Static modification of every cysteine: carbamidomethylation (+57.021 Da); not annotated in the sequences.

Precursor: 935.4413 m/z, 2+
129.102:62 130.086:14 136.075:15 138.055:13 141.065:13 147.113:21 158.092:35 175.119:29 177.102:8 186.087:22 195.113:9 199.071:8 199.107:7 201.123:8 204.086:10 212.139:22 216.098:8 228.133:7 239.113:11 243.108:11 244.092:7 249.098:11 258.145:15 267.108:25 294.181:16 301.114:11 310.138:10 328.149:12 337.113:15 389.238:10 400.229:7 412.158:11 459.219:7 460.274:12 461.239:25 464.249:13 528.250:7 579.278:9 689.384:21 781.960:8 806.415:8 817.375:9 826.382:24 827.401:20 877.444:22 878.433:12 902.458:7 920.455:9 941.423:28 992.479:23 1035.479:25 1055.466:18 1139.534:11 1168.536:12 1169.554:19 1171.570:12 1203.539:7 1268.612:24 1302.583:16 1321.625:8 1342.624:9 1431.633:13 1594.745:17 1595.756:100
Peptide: KM[+15.9949]PTEVLNDWSYNTR
P(correct): 0.90
Chemical formula: C81H124N22O27S | Monoisotopic mass: 1868.8727 Da | Precursor error: -2.5 ppm | Species: Schistosoma mansoni | Order not fixed by the main ion series: K1-V6, W10-N13
Assignments:
129.102 62 n/a
130.086 14 n/a
136.075 15 Imm-Y
138.055 13 n/a
141.065 13 n/a
147.113 21 n/a
158.092 35 y1-NH3
175.119 29 y1
177.102 8 n/a
186.087 22 n/a
195.113 9 n/a
199.071 8 n/a
199.107 7 n/a
201.123 8 n/a
204.086 10 n/a
212.139 22 b2-CH4SO
216.098 8 n/a
228.133 7 n/a
239.113 11 n/a
243.108 11 n/a
244.092 7 n/a
249.098 11 n/a
258.145 15 n/a
267.108 25 n/a
294.181 16 n/a
301.114 11 n/a
310.138 10 n/a
328.149 12 n/a
337.113 15 n/a
389.238 10 n/a
400.229 7 n/a
412.158 11 n/a
459.219 7 n/a
460.274 12 n/a
461.239 25 n/a
464.249 13 n/a
528.250 7 n/a
579.278 9 n/a
689.384 21 n/a
781.960 8 n/a
806.415 8 n/a
817.375 9 n/a
826.382 24 y6
827.401 20 n/a
877.444 22 n/a
878.433 12 n/a
902.458 7 n/a
920.455 9 n/a
941.423 28 y7
992.479 23 n/a
1035.479 25 n/a
1055.466 18 y8
1139.534 11 n/a
1168.536 12 y9
1169.554 19 n/a
1171.570 12 n/a
1203.539 7 n/a
1268.612 24 n/a
1302.583 16 n/a
1321.625 8 n/a
1342.624 9 n/a
1431.633 13 n/a
1594.745 17 b13
1595.756 100 n/a

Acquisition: The sample comes from Schistosoma mansoni. The sample: material: male head; time: adult, 45 days after mouse infection; sex: male. Proteins were subjected to digestion with trypsin.